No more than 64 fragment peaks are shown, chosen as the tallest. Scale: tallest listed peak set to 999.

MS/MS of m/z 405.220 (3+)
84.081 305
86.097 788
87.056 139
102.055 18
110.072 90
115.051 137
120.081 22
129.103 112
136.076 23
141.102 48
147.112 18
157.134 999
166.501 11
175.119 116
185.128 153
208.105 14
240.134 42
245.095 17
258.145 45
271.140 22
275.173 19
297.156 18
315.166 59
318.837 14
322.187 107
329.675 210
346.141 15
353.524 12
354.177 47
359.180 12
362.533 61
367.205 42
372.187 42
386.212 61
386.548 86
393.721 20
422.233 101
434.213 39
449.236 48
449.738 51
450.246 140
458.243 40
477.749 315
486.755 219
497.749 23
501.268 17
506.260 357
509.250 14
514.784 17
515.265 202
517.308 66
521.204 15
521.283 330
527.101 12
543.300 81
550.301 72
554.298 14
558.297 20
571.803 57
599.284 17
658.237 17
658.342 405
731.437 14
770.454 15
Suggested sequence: AIEK[+114.0429]HAQFR
Confidence: high, 99%
Elemental formula: C53H84N18O15 | Calculated mass: 1212.6364 Da | Bonds covered: 7 of 8 | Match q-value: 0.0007 | Precursor neutral mass: 1212.638 Da | Stretches of unproven order: E3-K4
Ions assigned:
m/z 157.134: a2
m/z 86.097: L/I immonium
m/z 658.342: y5
m/z 506.260: y7-H2O++
m/z 521.283: y4
m/z 329.675: y5++
m/z 515.265: y7++
m/z 185.128: b2
m/z 450.246: y3
m/z 175.119: y1
m/z 322.187: y2
m/z 110.072: H immonium
m/z 571.803: y8++
m/z 354.177: int. EK[+114.0429]-H2O
m/z 372.187: int. EK[+114.0429]
m/z 120.081: F immonium
m/z 102.055: E immonium
m/z 509.250: int. EK[+114.0429]H

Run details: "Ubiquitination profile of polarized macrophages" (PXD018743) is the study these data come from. organism=Mus musculus. The study profiles protein ubiquitination in mouse macrophages polarized by different stimuli. Macrophages treated with PBS (control), LPS (pro-inflammatory) or IL-4 (alternative stimulation) were subjected to ubiquitin-remnant (K-ε-GG) peptide enrichment and label-free LC-MS/MS, one run per condition. Proteins were subjected to digestion with trypsin. How were the spectra acquired? On Q Exactive, using HCD.